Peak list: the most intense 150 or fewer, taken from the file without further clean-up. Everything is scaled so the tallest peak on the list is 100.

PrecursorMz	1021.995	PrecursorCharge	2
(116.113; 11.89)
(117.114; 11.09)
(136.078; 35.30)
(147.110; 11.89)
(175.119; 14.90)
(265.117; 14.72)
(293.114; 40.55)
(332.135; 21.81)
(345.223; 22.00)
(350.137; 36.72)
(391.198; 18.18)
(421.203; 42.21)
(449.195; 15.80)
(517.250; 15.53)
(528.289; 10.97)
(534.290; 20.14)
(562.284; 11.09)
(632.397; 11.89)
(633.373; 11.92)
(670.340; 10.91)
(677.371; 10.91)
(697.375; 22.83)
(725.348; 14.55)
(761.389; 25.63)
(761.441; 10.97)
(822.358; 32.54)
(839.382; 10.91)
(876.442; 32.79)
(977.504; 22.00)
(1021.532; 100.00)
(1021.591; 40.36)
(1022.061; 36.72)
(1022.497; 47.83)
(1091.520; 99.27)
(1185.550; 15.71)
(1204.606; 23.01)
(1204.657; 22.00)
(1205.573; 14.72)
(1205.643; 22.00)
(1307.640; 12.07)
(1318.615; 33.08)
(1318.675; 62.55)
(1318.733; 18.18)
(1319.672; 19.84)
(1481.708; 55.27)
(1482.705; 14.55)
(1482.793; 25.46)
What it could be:
  YEGVLYNINTDESSIGLR - 99%
Elemental formula: C89H139N23O32; Share of listed intensity explained: 55%; Bond coverage: 11 of 17; Measured neutral mass: 2041.975 Da; Stretches of unproven order: Y1-E2, D11-I15, G16-L17
Fragment annotation:
- 1091.520: y10
- 1318.675: y12
- 1481.708: y13
- 421.203: a4
- 293.114: b2
- 350.137: b3
- 136.078: Y immonium
- 876.442: y8
- 822.358: b7-NH3
- 1204.606: y11
- 345.223: y3
- 977.504: y9
- 534.290: a5
- 1319.672: y12 iso1
- 391.198: int LYN
- 449.195: b4
- 175.119: y1
- 265.117: a2
- 725.348: b6
- 1482.705: y13 iso1
- 116.113: reporter ion
- 117.114: reporter ion
- 562.284: b5
- 839.382: b7

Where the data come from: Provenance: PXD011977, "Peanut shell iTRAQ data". The sample originates from Arachis hypogaea. Conditions of this sample: run type: fraction series; material: shell; extract: high-pH reversed-phase peptide fraction; itraq channels: mixed treatment conditions. Proteolysis was carried out with trypsin. Measured on TripleTOF 5600.